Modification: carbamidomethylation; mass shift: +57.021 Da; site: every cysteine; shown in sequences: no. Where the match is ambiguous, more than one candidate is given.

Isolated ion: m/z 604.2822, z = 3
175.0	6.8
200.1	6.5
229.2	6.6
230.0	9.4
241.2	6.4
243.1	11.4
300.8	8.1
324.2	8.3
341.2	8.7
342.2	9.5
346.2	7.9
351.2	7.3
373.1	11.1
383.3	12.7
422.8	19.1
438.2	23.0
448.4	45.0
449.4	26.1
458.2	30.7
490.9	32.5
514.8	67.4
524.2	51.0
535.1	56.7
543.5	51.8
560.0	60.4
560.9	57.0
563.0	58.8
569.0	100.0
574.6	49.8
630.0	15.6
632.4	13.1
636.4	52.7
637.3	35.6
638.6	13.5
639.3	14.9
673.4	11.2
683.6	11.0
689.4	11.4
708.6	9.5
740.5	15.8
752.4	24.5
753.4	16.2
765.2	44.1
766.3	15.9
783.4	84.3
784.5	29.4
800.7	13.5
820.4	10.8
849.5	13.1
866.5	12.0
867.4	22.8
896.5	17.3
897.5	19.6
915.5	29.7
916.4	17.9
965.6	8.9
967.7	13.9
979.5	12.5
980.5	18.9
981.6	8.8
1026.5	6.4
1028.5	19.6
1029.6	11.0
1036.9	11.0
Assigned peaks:
175.0	y_1 +R
448.4	y_4 +DGT
636.4	y_6 +TS
783.4	y_7 +F
896.5	y_8 +I
422.8	b_8^2
915.5	b_9 +A
458.2	b_9^2
1028.5	b_10 +I
514.8	b_10^2
630.0	b_12-H2O^2
673.4	b_13-H2O^2
784.5	y_7 iso1
916.4	b_9 iso1
1029.6	b_10 iso1
Leading candidate: GHASYVNDAIFTSDGTR [0.90]
Mods: none; Elemental formula: C77H115N23O28; Calculated mass: 1809.8282 Da; Bond coverage: 6 of 16; Residues the ladder does not order: G1-D8, T12-S13, D14-T16

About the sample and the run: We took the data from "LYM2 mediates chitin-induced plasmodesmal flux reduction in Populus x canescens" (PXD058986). The sample was prepared from Populus tremula x Populus alba. The sample: strain: INRA 717-1B4; material: leaf; extract: chitin bead affinity pull-down, SDS-PAGE gel slice in-gel tryptic digest. Protein digestion was performed with trypsin. Instrument for these spectra: LTQ Orbitrap Velos. Fragment masses are of low resolution, good to about 0.5 m/z.